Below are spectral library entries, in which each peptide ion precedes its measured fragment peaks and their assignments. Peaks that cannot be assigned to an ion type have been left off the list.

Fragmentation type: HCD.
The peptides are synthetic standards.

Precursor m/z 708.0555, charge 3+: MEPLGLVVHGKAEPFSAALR
233.096 = 8 <a2>
261.091 = 20 <b2>
358.142 = 1 <b3>
381.215 = 2 <y7 2+>
471.227 = 2 <b4>
573.825 = 1 <y11 2+>
621.361 = 100 <y18 3+>
641.330 = 1 <b6>
642.351 = 3 <y12 2+>
664.380 = 2 <y6>
681.367 = 5 <b13 2+>
691.879 = 3 <y13 2+>
702.047 = 3 <prec-H2O 3+>
702.385 = 5 <prec-NH3 3+>
741.416 = 4 <y14 2+>
761.433 = 4 <y7>
797.962 = 2 <y15 2+>
826.469 = 9 <y16 2+>
883.014 = 2 <y17 2+>
931.539 = 39 <y18 2+>
961.510 = 2 <y9>
996.065 = 1 <y19 2+>
Match confidence: almost certain, 99%